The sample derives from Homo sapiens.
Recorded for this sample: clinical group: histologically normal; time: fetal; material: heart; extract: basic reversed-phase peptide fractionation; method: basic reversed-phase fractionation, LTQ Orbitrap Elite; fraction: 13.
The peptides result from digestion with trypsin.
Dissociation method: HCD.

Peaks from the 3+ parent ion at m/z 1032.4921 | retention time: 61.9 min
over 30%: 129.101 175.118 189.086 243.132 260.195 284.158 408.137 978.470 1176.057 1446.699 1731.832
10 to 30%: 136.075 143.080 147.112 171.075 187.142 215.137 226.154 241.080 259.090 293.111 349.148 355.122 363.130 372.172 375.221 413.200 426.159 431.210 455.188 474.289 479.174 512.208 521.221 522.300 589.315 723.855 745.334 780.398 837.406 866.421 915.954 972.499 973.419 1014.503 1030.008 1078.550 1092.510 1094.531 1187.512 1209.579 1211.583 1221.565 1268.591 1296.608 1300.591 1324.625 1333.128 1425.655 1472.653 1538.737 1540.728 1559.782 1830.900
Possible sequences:
1. STLEENAYEDIVGDLPKENPYEDVDLK, probability 99%
Theoretical neutral mass: 3094.4506 Da | Error: +1.2 ppm | Intensity explained: 75% | From protein: DENN domain-containing protein 2B (DENND2B, P78524) | Taxon: Homo sapiens | Measured neutral mass: 3094.454 Da | Order not fixed by the main ion series: S1-T2, L3-E4, G13-D14, P16-K17, P20-E22
Fragment annotation:
129.101  y1-H2O
136.075  immonium Y
147.112  y1
171.075  b2-H2O
187.142  internal TL-CO
189.086  b2
215.137  internal TL
226.154  internal PK
241.080  internal EE-H2O
243.132  internal LE
259.090  internal EE
260.195  y2
284.158  b3-H2O
293.111  internal YE
349.148  internal NAY
372.172  internal LEE
375.221  y3
408.137  internal YED
413.200  b4-H2O
431.210  b4
474.289  y4
479.174  internal AYED
521.221  internal YEDI
589.315  y5
723.855  y12 2+
745.334  b7
780.398  y13 2+
866.421  y15 2+
915.954  y16 2+
972.499  y17 2+
978.470  y8
1030.008  y18 2+
1092.510  y9
1094.531  y19 2+
1176.057  y20 2+
1211.583  y21 2+
1221.565  y10
1268.591  y22 2+
1333.128  y23 2+
1446.699  y12
1559.782  y13
1731.832  y15
1830.900  y16